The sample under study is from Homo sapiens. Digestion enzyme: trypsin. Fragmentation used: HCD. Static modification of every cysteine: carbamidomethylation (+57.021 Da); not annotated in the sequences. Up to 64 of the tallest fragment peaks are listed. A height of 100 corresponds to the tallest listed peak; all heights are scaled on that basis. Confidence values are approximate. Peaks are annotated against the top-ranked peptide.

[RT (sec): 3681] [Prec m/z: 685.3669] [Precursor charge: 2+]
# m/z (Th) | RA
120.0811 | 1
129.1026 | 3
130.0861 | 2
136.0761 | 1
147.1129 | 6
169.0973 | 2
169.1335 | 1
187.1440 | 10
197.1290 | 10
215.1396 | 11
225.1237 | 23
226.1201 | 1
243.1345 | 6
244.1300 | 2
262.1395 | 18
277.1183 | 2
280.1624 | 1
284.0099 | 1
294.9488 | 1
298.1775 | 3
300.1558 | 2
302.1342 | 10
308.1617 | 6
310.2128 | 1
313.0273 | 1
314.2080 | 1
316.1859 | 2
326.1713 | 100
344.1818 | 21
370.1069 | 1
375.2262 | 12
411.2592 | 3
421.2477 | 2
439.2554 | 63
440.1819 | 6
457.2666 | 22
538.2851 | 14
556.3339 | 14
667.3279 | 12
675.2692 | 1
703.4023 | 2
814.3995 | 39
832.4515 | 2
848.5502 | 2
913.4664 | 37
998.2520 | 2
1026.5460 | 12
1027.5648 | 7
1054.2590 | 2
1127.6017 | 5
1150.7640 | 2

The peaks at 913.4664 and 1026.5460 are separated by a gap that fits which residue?
Subtraction gives 113.0796, which matches the residue mass of leucine or isoleucine (L/I) (113.0841).

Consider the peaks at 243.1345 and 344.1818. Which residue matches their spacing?
Observed difference: 101.0473. Matching residue: threonine (T). Residue mass: 101.0477.

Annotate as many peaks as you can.
120.0811	immonium F
129.1026	y_1-H2O
130.0861	y_1-NH3
136.0761	immonium Y
147.1129	y_1
215.1396	a_2
225.1237	b_2-H2O
243.1345	b_2
244.1300	y_2-H2O
262.1395	y_2
277.1183	FE internal
314.2080	TLV internal
316.1859	a_3
326.1713	b_3-H2O
344.1818	b_3
375.2262	y_3
439.2554	b_4-H2O
440.1819	FEY internal
457.2666	b_4
538.2851	y_4
556.3339	b_5
667.3279	y_5
703.4023	b_6
814.3995	y_6
832.4515	b_7
913.4664	y_7
1026.5460	y_8
1127.6017	y_9

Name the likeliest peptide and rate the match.
(+42.01)-SLTLVFEYLDK
Reliability: 99%

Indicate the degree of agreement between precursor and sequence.
Using the theoretical m/z of 685.3661, one obtains an error of +1.1 ppm.

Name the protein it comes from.
Cyclin-dependent kinase 16 (CDK16, Q00536), residues 235 to 245; the same sequence is also encoded elsewhere (other genes: 1).